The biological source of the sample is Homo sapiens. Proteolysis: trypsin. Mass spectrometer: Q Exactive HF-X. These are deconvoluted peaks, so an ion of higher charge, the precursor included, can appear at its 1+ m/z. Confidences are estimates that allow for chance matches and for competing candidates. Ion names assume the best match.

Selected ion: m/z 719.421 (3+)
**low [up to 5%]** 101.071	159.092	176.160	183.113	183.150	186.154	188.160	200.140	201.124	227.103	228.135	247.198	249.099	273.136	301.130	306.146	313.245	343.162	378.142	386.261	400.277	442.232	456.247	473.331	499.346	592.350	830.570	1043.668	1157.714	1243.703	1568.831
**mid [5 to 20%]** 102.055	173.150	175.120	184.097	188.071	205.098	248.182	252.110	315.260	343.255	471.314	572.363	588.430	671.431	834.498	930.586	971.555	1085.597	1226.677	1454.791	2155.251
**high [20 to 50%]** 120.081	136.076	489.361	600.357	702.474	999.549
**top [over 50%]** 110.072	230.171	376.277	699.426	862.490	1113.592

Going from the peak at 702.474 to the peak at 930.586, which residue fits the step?
gap=228.112; residue=lysine (K) with succinylation; residue mass=228.111

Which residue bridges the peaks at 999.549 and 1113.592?
Taking the difference yields 114.043, in agreement with asparagine (N), residue mass 114.043.

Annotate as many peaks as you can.
102.055: imm. E
110.072: imm. H
136.076: imm. Y
200.140: internal-NL-CO
228.135: internal-NL
230.171: whole tag
252.110: internal-HN
273.136: internal-YH-CO
301.130: internal-YH
315.260: a1
343.162: internal-K[Succinyl]N
343.255: b1
376.277: y1
400.277: b2
442.232: internal-K[Succinyl]NV
456.247: internal-NLK[Succinyl]
471.314: b3
489.361: y2
572.363: a4
588.430: y3
600.357: b4
671.431: a5
699.426: b5
702.474: y4
834.498: a6
862.490: b6
930.586: y5
971.555: a7
999.549: b7
1043.668: y6
1085.597: a8
1113.592: b8
1157.714: y7
1226.677: b9
1454.791: b10
1568.831: b11

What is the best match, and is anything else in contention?
* [TMT6plex]-IGAEVYHNLK[Succinyl]NVIK[TMT6plex] - 0.90

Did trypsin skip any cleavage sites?
It has none.

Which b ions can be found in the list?
b1, b2, b3, b4, b5, b6, b7, b8, b9, b10 and b11.

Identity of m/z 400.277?
The identity of the m/z 400.277 peak is b2: the first 2 residues (IG), charge 1+.